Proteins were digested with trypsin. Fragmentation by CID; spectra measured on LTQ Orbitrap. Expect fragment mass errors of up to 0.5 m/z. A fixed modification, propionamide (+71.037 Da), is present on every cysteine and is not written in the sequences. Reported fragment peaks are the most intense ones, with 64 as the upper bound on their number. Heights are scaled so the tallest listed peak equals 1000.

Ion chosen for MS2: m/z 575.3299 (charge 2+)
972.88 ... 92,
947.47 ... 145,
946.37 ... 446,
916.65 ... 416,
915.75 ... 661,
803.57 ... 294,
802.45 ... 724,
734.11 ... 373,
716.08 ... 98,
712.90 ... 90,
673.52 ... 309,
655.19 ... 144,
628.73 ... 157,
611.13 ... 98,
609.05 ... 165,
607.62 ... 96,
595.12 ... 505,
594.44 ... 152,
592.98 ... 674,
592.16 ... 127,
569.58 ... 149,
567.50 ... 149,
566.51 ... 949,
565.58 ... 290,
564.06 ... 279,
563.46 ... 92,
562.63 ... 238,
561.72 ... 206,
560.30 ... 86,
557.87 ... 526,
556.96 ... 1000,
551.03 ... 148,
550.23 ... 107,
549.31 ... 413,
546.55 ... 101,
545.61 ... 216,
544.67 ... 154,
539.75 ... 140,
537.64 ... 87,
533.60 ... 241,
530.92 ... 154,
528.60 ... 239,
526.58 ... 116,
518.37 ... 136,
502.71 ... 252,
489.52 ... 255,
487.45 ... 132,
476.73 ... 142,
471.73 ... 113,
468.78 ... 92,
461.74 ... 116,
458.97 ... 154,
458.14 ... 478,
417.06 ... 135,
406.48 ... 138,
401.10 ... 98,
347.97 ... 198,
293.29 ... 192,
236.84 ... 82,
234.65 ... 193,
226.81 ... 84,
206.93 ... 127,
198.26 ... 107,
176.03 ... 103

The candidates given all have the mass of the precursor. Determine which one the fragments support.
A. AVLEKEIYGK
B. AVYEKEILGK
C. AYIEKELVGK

AYIEKELVGK, candidate C. Per candidate, the matched b and y ions number 4 for A, 4 for B and 12 for C.

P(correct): 99%
Assigned peaks: 566.51: precursor-H2O++; 802.45: y7; 915.75: y8; 458.14: y8++; 946.37: b8; 916.65: y8 M+1; 734.11: b6; 673.52: y6; 803.57: y7 M+1; 347.97: b3; 947.47: b8 M+1; 539.75: y9++; 206.93: a2